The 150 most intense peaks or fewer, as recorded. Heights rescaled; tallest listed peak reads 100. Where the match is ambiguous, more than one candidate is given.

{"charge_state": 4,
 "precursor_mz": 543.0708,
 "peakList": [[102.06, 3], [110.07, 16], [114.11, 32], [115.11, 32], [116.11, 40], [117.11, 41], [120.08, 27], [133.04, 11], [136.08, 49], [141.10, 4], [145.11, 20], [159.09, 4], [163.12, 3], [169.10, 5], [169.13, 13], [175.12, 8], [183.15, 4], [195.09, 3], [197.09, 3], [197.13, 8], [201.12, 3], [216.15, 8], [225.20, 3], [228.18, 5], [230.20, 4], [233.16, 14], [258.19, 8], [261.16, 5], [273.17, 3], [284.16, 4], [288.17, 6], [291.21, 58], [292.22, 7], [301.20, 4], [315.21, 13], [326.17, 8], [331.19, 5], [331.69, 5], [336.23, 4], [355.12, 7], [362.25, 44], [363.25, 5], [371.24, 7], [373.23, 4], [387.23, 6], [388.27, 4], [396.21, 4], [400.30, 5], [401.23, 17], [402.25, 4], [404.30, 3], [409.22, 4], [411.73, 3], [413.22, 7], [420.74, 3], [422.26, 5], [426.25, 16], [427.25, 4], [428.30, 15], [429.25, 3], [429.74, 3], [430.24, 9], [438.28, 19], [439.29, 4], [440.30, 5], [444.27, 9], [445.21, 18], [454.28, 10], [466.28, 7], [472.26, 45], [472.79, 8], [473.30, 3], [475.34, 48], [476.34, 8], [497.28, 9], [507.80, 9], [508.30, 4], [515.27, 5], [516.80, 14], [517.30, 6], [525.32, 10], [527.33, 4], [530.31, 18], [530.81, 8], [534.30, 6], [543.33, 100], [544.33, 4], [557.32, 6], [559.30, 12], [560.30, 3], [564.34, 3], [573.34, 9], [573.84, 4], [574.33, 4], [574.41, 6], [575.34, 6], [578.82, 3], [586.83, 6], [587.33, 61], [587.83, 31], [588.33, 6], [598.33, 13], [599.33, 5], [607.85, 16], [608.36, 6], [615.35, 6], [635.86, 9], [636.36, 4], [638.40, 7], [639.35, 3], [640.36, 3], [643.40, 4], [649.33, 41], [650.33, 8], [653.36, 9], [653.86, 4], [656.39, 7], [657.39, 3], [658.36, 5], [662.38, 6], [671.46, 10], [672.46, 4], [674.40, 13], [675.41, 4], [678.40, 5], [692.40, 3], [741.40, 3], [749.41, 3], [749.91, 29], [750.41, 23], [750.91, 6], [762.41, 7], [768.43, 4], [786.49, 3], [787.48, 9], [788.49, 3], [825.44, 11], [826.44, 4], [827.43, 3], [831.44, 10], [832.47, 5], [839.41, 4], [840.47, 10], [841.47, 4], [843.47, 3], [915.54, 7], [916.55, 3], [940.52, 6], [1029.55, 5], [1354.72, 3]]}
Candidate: (+144.10)-WLDLK(+144.10)DNPLDPVLAK(+144.10)
P(correct): 99%
Formula: C93[13C]9H165N22[15N]3O26
Theoretical neutral mass: 2168.2571 Da
Precursor mass error: -1.4 ppm
Share of listed intensity explained: 39%
Cleavages seen: 13 of 14
Peak identities: reporter ion at 114.11, reporter ion at 115.11, reporter ion at 116.11, reporter ion at 117.11, cleaved tag at 145.11, W immonium at 159.09, y1 at 291.21, y1 M+1 at 292.22, b1 at 331.19, y5^2+ at 336.23, y2 at 362.25, y2 M+1 at 363.25, b2 at 444.27, b5^2+ at 472.79, b5^2+ M+1 at 473.30, y3 at 475.34, y3 M+1 at 476.34, b6^2+ at 530.31, b6^2+ M+1 at 530.81, b3 at 559.30, b3 M+1 at 560.30, y4 at 574.41, b7-NH3^2+ at 578.82, b7^2+ at 587.33, b7^2+ M+1 at 587.83, b7^2+ M+2 at 588.33, b8^2+ at 635.86, b8^2+ M+1 at 636.36, y5 at 671.46, y5 M+1 at 672.46, b9^2+ at 692.40, b10-NH3^2+ at 741.40, b10^2+ at 749.91, b10^2+ M+1 at 750.41, b10^2+ M+2 at 750.91, y6 at 786.49

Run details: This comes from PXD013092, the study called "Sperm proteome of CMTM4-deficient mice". The sample is from Mus musculus. Conditions of this sample: material: sperm; itraq mix: Cmtm4 knockout and wild type. Proteolysis: trypsin. Measured on Q Exactive.